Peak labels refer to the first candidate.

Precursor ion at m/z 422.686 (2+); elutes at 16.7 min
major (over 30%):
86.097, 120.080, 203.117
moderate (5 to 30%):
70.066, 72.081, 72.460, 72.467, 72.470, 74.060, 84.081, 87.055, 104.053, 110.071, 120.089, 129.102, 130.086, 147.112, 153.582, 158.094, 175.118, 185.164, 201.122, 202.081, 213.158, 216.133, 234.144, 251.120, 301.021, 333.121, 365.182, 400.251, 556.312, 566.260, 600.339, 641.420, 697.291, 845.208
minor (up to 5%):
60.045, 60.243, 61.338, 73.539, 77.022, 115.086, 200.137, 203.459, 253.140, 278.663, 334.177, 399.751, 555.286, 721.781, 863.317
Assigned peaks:
60.05  immonium S
84.08  immonium K-17
87.06  immonium N
104.05  immonium M
120.08  immonium F
129.10  y1-18
130.09  y1-17
147.11  y1
216.13  y2-18
234.14  y2
251.12  a2
333.12  int(MSN)
365.18  y3
566.26  y5
697.29  y6
Proposed sequence: FMSNMSK 0.99
PTMs: none
Formula: C35H57N9O11S2
Theoretical neutral mass: 843.3619 Da
Backbone bonds with an ion: 5 of 6
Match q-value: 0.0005
Taxon: Nitrospira moscoviensis
Order not shown by the fragments: S3-N4

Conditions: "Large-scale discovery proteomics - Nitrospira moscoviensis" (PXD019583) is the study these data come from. Source species: Nitrospira moscoviensis. Sample conditions: run type: fraction series; strain: M-1; genome: NZ_CP011801.1; material: cells; medium: NOB mineral salts medium with nitrite; setting: membrane bioreactor, steady state; extract: soluble protein fraction, high pH reversed-phase fractionated; fraction: high pH fraction 5. Proteolytic enzyme: trypsin. Recorded on Q Exactive.